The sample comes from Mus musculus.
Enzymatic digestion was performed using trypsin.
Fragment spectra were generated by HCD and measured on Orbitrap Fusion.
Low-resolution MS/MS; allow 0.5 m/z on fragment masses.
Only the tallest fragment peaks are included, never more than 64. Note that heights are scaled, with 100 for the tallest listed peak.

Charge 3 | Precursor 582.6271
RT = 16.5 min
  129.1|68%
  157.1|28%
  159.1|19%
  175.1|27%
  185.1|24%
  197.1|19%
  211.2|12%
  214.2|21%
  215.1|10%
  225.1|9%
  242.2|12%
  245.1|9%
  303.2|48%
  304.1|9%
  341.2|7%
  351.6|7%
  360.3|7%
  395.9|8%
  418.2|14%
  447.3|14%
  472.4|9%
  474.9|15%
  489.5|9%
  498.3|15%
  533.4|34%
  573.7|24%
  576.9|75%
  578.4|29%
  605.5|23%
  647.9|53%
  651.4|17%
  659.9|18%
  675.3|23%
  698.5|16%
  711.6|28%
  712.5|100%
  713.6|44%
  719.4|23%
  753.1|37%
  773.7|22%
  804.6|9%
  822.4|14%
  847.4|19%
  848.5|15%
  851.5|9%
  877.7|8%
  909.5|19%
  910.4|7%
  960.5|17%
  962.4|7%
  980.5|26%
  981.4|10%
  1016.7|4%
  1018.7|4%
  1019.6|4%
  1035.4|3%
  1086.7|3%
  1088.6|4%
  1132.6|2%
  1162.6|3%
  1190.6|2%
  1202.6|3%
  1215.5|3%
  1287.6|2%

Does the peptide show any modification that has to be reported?
None.

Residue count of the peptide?
Its length is 15 residues.

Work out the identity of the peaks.
y1-H2O+ or b3++ 157.1
y1+ 175.1
a2+ 214.2
b2-NH3+ 225.1
b2+ 242.2
y2+ 303.2
y3+ 418.2
b9-H2O++ 498.3
y4+ 533.4
precursor-H2O+++ 576.9
y11++ 659.9
y13++ 753.1
y7+ 847.4
y8+ 960.5
y9+ 1088.6

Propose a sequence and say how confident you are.
QIADETKLNTVDDQR, probability 99%

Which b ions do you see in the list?
b2.

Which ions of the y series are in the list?
y1, y2, y3, y4, y7, y8, y9, y11 and y13.

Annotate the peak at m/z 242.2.
The ion observed at m/z 242.2 is b2+. It represents the first 2 residues (QI), charge 1+.

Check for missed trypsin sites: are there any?
1; cleavage was missed after K7.